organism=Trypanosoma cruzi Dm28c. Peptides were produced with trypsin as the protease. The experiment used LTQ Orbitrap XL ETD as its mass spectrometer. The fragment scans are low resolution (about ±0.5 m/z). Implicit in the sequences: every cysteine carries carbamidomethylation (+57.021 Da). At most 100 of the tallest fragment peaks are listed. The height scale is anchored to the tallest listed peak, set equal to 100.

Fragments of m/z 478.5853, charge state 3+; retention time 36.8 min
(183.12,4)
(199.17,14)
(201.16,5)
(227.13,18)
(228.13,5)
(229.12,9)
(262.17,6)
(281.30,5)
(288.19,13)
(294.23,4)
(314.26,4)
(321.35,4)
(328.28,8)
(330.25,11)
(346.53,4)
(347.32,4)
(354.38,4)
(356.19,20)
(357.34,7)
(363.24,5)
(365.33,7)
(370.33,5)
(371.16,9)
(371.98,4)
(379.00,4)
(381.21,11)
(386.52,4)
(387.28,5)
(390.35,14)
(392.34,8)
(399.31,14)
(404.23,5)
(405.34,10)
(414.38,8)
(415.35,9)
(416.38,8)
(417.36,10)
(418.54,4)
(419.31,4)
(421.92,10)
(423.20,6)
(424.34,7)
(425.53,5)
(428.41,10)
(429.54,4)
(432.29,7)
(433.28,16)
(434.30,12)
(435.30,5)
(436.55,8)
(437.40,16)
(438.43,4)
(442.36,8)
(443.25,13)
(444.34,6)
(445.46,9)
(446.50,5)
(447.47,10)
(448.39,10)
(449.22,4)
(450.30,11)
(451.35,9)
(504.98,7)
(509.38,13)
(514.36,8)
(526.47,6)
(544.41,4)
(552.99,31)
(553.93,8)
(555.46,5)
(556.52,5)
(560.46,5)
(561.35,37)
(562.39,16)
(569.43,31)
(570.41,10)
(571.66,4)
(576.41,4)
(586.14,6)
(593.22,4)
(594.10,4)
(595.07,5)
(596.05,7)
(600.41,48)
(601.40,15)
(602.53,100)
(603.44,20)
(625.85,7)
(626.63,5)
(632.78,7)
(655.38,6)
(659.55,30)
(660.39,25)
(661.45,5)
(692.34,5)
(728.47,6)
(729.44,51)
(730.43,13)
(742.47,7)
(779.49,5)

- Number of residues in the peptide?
  The peptide has 13 residues.

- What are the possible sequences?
  VKGQLESMSGELR 0.98

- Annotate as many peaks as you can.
  288.19 is y2; 417.36 is y3; 561.35 is y5; 692.34 is y6; 779.49 is y7; 390.35 is y7^2+; 526.47 is b5; 655.38 is b6; 328.28 is b6^2+; 742.47 is b7; 437.40 is b8^2+; 399.31 is y3-18; 428.41 is b8-18^2+; 509.38 is b10^2+ or b5-17; 418.54 is y3 isotope; 562.39 is y5 isotope

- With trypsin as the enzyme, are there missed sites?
  No cut occurred after K2, so the count is 1.

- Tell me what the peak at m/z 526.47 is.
  Identity of m/z 526.47: b5 - the first 5 residues (VKGQL), charge 1+.

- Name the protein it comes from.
  Arginine kinase (O96507), residues 152 to 164; number of other genes with the same peptide: 4.